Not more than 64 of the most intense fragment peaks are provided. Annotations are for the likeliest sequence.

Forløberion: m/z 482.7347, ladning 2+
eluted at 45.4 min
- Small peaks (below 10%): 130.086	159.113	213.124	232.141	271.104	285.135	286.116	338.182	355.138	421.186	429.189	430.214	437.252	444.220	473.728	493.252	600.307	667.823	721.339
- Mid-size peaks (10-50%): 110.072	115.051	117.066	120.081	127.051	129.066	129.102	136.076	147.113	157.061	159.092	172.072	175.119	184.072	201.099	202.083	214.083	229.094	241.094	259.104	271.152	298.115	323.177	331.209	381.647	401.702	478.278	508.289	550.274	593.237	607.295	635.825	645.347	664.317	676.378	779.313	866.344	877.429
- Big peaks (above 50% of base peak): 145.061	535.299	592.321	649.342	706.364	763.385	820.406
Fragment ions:
mz,ion
706.364,y(8)
649.342,y(7)
592.321,y(6)
763.385,y(9)
145.061,b(2)
820.406,y(10)
535.299,y(5)
331.209,y(3)
202.083,b(3)
115.051,int(GG)
120.081,F immonium
478.278,y(4)
117.066,a(2)
184.072,b(3)-H2O
172.072,int(GGG)
229.094,int(GGGG)
127.051,b(2)-H2O
241.094,b(4)-H2O
877.429,y(11)
298.115,b(5)-H2O
259.104,b(4)
473.728,prec-H2O^2+
355.138,b(6)-H2O
Proposed peptide: SGGGGGGGFGRV 99%
PTMs: none
Formula: C39H61N15O14
Backbone bonds with an ion: 9 of 11
Taxon: Homo sapiens
Residues whose order the peaks leave open: G10-V12

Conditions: The sample derives from Homo sapiens. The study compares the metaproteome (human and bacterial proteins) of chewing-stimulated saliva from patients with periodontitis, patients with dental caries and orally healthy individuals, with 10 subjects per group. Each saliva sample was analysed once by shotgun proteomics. Conditions of this sample: material: stimulated saliva; extract: LysC and trypsin digest; method: nano-LC C18 reversed phase, Q Exactive HF, top12 DDA HCD. Ion dissociation was performed by HCD.